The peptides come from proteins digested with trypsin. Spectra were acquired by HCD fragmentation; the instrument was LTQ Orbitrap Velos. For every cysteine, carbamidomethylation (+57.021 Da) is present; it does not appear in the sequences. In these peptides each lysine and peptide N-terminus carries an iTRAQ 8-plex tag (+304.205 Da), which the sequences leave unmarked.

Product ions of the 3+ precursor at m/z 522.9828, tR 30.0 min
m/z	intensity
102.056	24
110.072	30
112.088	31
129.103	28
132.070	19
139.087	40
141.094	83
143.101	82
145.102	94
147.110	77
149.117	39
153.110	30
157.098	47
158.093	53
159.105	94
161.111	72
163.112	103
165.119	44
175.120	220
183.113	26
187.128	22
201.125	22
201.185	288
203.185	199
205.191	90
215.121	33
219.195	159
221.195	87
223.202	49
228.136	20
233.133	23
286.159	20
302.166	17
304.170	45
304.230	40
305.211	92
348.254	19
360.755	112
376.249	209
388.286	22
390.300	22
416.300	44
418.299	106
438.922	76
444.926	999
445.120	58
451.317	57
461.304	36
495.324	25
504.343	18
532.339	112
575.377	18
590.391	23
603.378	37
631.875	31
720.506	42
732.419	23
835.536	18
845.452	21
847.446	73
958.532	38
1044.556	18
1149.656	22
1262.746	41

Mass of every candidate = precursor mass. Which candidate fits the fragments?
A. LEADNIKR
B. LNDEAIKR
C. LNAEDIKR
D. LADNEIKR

Answer: C
Compare the matched b and y ions: 6 for A, 7 for B, 10 for C and 6 for D.

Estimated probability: 0.99
Labelled peaks: 102.056 immonium E; 112.088 immonium R-NH3; 158.093 y1-NH3; 175.120 y1; 305.211 intact tag; 360.755 y3(2+); 390.300 a1; 418.299 b1; 504.343 a2; 532.339 b2; 575.377 a3; 590.391 y2-NH3; 603.378 b3; 720.506 y3; 732.419 b4; 835.536 y4; 847.446 b5; 1149.656 y7